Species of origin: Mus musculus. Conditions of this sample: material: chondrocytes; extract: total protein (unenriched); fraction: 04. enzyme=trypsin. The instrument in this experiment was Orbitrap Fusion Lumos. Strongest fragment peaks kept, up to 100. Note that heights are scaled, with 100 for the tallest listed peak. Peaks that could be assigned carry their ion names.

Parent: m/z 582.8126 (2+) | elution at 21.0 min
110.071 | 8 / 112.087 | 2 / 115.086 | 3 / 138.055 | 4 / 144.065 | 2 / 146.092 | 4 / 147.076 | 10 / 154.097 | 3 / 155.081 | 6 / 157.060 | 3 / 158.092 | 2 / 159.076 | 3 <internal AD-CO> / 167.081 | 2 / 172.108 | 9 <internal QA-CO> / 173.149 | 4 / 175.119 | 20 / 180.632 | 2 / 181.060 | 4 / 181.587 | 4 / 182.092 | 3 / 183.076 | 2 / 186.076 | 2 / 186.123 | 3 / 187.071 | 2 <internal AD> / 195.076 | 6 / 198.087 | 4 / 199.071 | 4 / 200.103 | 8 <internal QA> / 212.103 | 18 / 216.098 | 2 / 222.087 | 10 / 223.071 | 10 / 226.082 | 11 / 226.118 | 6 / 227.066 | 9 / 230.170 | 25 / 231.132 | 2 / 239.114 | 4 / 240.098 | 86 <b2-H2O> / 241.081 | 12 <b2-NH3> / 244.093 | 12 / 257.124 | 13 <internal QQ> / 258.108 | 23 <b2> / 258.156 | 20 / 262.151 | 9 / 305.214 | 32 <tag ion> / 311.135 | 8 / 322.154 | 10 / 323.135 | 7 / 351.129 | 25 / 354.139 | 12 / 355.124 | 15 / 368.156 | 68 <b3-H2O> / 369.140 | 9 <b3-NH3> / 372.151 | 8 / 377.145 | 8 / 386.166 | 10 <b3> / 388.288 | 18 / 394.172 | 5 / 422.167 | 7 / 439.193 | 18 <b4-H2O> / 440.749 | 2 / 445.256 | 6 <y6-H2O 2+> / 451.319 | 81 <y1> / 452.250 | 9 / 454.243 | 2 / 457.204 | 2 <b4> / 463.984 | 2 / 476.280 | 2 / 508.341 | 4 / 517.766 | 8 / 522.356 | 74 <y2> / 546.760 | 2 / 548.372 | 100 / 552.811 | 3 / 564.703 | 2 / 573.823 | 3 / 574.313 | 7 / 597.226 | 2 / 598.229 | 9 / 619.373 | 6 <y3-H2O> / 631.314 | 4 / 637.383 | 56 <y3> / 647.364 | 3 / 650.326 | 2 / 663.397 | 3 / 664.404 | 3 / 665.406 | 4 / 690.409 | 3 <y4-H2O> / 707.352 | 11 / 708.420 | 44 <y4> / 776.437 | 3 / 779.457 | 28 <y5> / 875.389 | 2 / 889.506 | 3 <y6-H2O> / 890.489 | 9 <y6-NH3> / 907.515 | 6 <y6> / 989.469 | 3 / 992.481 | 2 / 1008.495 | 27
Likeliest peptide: EQQAADAK[TMTpro] - very strong
Theoretical neutral mass: 1163.6107 Da
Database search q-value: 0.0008
Order taken from the database: E1-Q2